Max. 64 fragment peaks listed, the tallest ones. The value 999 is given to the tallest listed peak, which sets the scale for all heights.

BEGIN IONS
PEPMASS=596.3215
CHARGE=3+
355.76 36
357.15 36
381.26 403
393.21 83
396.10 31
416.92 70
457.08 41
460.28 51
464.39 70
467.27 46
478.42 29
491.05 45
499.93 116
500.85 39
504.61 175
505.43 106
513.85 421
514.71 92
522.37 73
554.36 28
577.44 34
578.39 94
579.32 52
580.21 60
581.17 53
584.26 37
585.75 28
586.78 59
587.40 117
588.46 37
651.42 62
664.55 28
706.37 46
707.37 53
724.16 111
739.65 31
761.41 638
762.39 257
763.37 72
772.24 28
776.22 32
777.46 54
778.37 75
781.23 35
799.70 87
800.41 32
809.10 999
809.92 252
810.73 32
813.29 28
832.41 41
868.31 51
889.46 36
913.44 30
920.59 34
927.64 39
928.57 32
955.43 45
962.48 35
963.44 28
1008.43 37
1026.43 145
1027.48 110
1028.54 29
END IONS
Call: AVGIDHFGASAPAGILYK - 90%
Modified residues: none
Calculated monoisotopic mass: 1785.9414 Da
Explained intensity: 56%
Backbone bonds with an ion: 5 of 17
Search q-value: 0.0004
From protein: transketolase (KP509_07G039000, A0A8T2UDM8)
Protein positions: 711-728
Residues whose order the peaks leave open: A1-V2, G3-I4, D5-A9, P12-K18
Ions assigned:
y7	761.41
y7^2+	381.26
y8	832.41
y9^2+	460.28
y14^2+	724.16
y16^2+	809.10
b9	868.31
b10	955.43
b11	1026.43
b11^2+	513.85
b11-H2O^2+	504.61
y7 13C	762.39
b11 13C	1027.48

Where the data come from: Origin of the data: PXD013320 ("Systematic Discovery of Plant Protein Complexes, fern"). Sample origin: Ceratopteris richardii. Proteins were digested with trypsin. Measured on Orbitrap Fusion. Fragment m/z values are accurate only to about 0.5.